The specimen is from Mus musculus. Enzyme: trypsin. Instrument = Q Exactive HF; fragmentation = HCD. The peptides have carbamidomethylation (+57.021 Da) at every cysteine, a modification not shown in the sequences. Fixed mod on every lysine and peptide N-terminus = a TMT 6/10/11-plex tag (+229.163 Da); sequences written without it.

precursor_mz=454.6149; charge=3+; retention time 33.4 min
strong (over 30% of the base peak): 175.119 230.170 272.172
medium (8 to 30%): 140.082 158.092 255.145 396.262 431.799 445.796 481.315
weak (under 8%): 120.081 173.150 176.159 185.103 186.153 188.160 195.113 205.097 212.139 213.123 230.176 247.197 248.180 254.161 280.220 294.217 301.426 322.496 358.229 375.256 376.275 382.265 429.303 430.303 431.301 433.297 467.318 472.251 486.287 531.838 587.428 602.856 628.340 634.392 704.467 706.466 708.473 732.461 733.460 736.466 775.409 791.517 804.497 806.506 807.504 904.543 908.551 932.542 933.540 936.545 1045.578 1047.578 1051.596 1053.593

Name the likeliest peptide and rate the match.
KFGGPLER [0.90]

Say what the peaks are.
120.08 imm. F; 158.09 y1-NH3; 175.12 y1; 230.17 cleaved tag; 294.22 b1²⁺; 396.26 b3²⁺; 587.43 b1; 628.34 y6; 775.41 y7; 791.52 b3

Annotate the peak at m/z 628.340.
The peak at m/z 628.340 is y6: the last 6 residues (GGPLER), charge 1+.

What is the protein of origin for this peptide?
Chromodomain-helicase-DNA-binding protein 1 (Chd1, P40201), residues 1138 to 1145.